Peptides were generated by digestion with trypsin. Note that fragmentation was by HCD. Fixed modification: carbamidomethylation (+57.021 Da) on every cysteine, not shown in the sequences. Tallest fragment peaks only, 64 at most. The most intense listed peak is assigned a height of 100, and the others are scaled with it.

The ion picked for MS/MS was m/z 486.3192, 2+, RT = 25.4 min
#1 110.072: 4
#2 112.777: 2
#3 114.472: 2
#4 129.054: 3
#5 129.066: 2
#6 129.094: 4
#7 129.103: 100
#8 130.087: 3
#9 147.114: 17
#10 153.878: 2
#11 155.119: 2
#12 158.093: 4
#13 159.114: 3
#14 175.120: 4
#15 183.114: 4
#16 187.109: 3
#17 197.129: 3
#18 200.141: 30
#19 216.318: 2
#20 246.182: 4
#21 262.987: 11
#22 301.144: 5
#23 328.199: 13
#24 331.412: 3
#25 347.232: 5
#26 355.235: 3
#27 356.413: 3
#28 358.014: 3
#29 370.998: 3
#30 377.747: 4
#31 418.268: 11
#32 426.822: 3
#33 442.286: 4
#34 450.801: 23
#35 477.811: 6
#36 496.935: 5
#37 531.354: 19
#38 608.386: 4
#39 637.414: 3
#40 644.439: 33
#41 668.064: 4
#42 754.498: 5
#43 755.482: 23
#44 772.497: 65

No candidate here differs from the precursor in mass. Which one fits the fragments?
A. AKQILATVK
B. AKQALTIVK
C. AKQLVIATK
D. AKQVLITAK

Which one? A, AKQILATVK.

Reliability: 0.99
Ions assigned:
y1 147.114
y2 246.182
y3 347.232
y4 418.268
y5 531.354
y6 644.439
y7 772.497
y8²⁺ 450.801
b2 200.141
b3 328.199
y1-H2O 129.103
y1-NH3 130.087
y7-H2O²⁺ 377.747
y8-NH3²⁺ 442.286
b2-NH3 183.114
b6-NH3 608.386
precursor-NH3²⁺ 477.811
internal QIL 355.235